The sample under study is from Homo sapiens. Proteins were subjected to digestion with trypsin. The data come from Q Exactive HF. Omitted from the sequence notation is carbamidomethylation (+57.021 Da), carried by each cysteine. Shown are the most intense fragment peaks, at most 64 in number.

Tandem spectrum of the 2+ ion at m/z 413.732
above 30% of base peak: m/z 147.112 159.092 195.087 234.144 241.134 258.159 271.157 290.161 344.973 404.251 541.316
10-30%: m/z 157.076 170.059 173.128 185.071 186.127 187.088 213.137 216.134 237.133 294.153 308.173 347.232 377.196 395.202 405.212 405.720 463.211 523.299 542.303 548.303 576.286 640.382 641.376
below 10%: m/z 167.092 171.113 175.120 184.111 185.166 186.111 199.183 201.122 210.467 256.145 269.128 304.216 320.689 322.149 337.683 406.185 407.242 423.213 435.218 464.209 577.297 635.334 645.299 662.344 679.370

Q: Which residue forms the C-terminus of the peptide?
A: Lysine (K).

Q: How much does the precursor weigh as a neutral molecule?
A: In daltons, 825.449, from (m/z − 1.00728) × 2.

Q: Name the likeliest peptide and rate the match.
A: WVHGLSK
P(correct): 99%

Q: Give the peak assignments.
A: y1+ at 147.112; imm W at 159.092; internal HG-CO at 167.092; internal GL at 171.113; internal LS-CO at 173.128; internal HG at 195.087; internal LS at 201.122; y2-H2O+ at 216.134; y2+ at 234.144; internal VH at 237.133; a2+ at 258.159; y5++ at 271.157; internal VHG at 294.153; internal HGL at 308.173; y6++ at 320.689; y3+ at 347.232; internal HGLS at 395.202; y4+ at 404.251; parent-NH3++ at 405.212; internal VHGL at 407.242; b3+ at 423.213; y5-H2O+ at 523.299; y5+ at 541.316; y6+ at 640.382; b6-H2O+ at 662.344

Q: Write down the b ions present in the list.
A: b3.

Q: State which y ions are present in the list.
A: y1, y2, y3, y4, y5 and y6.

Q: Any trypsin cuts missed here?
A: No missed sites.